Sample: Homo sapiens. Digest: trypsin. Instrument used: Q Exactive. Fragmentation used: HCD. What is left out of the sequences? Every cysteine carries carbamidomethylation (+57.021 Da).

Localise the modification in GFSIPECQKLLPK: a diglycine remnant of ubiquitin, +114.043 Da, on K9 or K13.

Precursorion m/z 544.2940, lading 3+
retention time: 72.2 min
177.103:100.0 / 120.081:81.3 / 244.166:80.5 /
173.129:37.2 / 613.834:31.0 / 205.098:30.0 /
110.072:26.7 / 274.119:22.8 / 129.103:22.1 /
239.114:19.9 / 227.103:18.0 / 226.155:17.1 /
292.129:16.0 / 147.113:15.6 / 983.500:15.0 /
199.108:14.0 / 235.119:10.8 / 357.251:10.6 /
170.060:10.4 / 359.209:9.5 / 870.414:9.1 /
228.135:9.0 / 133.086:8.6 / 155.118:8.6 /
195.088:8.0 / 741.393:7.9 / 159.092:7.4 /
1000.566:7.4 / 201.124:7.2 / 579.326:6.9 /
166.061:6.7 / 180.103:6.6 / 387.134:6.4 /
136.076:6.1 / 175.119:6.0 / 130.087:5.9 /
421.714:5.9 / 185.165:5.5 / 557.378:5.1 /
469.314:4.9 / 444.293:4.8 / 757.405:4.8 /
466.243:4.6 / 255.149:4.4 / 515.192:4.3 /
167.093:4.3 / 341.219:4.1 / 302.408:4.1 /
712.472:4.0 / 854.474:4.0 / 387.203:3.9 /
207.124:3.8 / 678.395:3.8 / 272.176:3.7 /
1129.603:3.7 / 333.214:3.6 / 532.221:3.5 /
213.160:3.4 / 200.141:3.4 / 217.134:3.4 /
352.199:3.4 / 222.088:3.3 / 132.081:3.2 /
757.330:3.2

Localization to K9 is in line with y1 at 147.113, y2 at 244.166 and y3 at 357.251; localization to K13 is not. The modified residue is K9: GFSIPECQK(+114.04)LLPK.

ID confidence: 99%
Peak labels: imm. F = 120.08, y1-18 = 129.10, y1-17 = 130.09, y1 = 147.11, int SI-28 = 173.13, a2 = 177.10, int PE-28 = 199.11, int SI = 201.12, b2 = 205.10, y2-18 = 226.16, int PE = 227.10, y2 = 244.17, b3-18 = 274.12, b3 = 292.13, y3 = 357.25, int PEC = 387.13, b4-18 = 387.20, int K(+114.04)LL = 469.31, int PECQ = 515.19, y9^2 = 613.83, y5 = 712.47, int PECQK(+114.04) = 757.33, int PECQK(+114.04)L = 870.41, y7 = 1000.57, y8 = 1129.60